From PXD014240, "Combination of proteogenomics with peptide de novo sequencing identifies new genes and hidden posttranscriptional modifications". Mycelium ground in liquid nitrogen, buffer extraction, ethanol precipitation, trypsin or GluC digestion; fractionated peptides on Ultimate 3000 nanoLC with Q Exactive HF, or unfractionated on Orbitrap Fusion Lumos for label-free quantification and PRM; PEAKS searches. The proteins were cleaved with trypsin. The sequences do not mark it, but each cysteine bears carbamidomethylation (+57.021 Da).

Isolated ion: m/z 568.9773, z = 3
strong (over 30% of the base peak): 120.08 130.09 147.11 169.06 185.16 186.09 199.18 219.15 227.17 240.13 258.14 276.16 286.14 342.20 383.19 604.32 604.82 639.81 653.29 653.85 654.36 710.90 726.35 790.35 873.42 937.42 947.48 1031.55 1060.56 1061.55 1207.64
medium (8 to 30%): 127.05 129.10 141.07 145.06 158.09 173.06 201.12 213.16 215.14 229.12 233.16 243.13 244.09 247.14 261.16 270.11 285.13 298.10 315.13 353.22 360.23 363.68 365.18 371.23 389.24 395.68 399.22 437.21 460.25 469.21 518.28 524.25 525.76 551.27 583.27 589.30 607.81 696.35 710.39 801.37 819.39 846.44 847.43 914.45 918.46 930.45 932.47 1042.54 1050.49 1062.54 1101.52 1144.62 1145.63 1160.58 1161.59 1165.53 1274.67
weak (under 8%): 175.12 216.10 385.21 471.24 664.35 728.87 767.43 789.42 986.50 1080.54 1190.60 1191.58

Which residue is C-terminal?
Residue: lysine (K).

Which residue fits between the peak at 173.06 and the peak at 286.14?
The two peaks differ by 113.08; this matches leucine or isoleucine (L/I), residue mass 113.08.

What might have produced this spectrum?
1. GDILVFLTGRDEIEK - 0.99

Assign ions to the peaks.
147.11  y(1)
276.16  y(2)
389.24  y(3)
518.28  y(4)
789.42  y(6)
846.44  y(7)
947.48  y(8)
1060.56  y(9)
1207.64  y(10)
604.32  y(10) 2+
653.85  y(11) 2+
710.39  y(12) 2+
173.06  b(2)
286.14  b(3)
399.22  b(4)
129.10  y(1)-H2O
130.09  y(1)-NH3
371.23  y(3)-H2O
930.45  y(8)-NH3
1042.54  y(9)-H2O
1190.60  y(10)-NH3
145.06  a(2)
258.14  a(3)
342.20  internal DIL
360.23  internal LVF
Probably mixed in: ANELLDIFHETM[Oxidation]TR (3+), giving y(1) 175.12, b(2) 186.09, b(3) 315.13, y(4) 524.25, y(5) 653.29, y(6) 790.35, y(7) 937.42, y(9) 1165.53